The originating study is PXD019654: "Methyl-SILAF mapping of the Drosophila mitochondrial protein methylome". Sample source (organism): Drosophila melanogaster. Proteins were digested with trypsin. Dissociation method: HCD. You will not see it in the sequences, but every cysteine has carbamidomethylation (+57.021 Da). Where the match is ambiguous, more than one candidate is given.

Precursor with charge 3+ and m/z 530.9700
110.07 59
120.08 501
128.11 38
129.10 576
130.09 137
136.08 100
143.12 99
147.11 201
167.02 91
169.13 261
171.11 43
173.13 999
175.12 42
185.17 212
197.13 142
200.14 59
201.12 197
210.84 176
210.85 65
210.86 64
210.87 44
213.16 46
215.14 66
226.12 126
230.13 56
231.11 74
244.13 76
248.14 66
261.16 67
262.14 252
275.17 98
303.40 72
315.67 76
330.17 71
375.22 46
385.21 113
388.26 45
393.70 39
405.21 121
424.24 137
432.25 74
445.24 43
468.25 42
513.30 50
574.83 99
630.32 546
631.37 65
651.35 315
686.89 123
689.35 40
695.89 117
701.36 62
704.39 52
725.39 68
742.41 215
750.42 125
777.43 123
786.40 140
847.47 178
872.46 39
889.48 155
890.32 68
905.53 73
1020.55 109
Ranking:
1) SIELKDKFQNIGAK [99%]
Mods: none
Formula: C71H119N19O22
Precursor error: +6.6 ppm
Share of listed intensity explained: 41%
Backbone bonds with an ion: 9 of 13
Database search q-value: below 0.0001
From protein: Heat shock protein 60A (Hsp60A, O02649)
Location: 79-92
Organism: Drosophila melanogaster
Observed mass: 1589.888 Da
Annotation: Imm-F (120.08) | y1-H2O (129.10) | y1-NH3 (130.09) | y1 (147.11) | a2 (173.13) | y2-H2O (200.14) | b2 (201.12) | y3 (275.17) | b3 (330.17) | y4 (388.26) | y10++ (574.83) | y11++ (631.37) | y12-H2O++ (686.89) | y12++ (695.89) | y7 (777.43) | y8 (905.53) | y9 (1020.55)